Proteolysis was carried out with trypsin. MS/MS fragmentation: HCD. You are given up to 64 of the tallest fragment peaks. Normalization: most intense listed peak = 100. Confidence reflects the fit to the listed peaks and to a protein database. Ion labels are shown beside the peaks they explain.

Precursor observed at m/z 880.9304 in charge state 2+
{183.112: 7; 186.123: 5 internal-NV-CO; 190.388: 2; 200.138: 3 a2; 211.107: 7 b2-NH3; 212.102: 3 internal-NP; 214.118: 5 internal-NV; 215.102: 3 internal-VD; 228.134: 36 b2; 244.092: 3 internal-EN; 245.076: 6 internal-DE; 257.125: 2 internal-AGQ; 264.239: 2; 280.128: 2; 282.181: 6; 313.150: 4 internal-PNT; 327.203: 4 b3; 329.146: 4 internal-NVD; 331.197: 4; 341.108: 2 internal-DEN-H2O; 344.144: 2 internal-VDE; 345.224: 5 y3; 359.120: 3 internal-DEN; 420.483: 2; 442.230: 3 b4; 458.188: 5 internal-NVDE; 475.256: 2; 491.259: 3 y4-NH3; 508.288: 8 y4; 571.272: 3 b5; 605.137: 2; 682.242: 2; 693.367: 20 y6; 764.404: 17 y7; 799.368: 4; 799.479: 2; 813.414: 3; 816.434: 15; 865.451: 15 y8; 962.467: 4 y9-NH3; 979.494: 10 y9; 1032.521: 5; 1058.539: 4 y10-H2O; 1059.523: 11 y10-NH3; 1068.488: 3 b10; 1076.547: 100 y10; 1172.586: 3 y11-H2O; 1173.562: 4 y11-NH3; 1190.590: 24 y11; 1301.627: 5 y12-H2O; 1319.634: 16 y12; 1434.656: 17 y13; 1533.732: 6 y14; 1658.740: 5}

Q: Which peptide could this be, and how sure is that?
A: LNVDENPNTAGQYGIR (confidence 99%)

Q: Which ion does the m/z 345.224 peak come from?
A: The peak at m/z 345.224 belongs to y3, i.e. the last 3 residues (GIR), charge 1+.

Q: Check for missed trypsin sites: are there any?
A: It has none.

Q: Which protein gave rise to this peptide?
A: Thioredoxin 2 (trx2, Q8KE49), residues 59 to 74.